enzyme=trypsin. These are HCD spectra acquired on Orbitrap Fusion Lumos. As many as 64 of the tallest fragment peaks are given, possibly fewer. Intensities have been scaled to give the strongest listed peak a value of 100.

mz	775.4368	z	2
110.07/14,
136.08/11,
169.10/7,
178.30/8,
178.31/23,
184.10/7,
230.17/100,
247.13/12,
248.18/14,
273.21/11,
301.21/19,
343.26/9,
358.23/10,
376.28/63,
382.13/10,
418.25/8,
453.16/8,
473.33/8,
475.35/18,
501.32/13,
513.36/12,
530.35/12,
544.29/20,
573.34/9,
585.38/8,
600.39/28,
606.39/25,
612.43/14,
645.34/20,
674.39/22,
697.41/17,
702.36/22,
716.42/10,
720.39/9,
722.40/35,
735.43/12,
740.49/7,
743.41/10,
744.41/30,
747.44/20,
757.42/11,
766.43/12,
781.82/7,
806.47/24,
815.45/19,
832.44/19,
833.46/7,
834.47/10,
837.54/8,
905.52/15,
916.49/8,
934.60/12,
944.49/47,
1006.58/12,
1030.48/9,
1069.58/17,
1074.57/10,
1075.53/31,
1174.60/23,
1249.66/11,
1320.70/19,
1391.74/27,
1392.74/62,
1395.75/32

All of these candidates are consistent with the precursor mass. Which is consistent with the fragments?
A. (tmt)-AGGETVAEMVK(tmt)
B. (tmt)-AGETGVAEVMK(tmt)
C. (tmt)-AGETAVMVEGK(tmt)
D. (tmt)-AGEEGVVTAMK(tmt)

A
Match counts for b and y ions: 16 for A, 13 for B, 5 for C and 5 for D.

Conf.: high
Marked peaks:
m/z 230.17: tag ion
m/z 273.21: a1
m/z 301.21: b1
m/z 358.23: b2
m/z 376.28: y1
m/z 475.35: y2
m/z 544.29: b4
m/z 606.39: y3
m/z 645.34: b5
m/z 716.42: a6
m/z 735.43: y4
m/z 744.41: b6
m/z 766.43: parent-H2O(2+)
m/z 806.47: y5
m/z 815.45: b7
m/z 916.49: a8
m/z 944.49: b8
m/z 1006.58: y7
m/z 1075.53: b9
m/z 1174.60: b10
m/z 1249.66: y10